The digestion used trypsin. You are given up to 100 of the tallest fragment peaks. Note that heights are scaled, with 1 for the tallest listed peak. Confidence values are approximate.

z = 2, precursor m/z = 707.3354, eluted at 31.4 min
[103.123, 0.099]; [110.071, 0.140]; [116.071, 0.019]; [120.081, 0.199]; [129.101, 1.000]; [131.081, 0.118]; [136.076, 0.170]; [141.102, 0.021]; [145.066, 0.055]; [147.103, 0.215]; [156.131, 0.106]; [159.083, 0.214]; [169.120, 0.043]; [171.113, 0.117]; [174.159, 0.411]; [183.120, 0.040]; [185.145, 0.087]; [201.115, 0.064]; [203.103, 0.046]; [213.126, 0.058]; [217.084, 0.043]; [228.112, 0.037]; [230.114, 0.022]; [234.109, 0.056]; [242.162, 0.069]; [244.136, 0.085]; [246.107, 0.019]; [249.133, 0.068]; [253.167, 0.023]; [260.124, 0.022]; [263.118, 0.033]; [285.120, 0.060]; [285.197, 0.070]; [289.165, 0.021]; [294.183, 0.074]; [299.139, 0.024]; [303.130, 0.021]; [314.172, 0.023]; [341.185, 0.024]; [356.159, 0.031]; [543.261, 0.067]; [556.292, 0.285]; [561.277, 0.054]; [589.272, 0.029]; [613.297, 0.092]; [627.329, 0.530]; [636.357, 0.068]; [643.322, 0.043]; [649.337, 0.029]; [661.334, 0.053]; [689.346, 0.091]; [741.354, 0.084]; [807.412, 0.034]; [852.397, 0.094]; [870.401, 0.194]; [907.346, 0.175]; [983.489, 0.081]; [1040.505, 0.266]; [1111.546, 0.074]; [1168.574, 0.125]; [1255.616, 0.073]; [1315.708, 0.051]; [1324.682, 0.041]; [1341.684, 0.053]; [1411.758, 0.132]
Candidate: SASGAGLEQDGFFK
Conf.: 99%
Formula: C62H92N16O22
Error: -0.7 ppm
Intensity explained: 38%
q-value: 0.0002
Explained peaks:
120.081,F immonium
129.101,y1-H2O+
131.081,a2+
246.107,b3+
285.120,b4-H2O+
294.183,y2+
303.130,b4+
356.159,b5-H2O+
613.297,y5+
741.354,y6+
852.397,y7-H2O+
870.401,y7+
983.489,y8+
1040.505,y9+
1111.546,y10+
1168.574,y11+
1255.616,y12+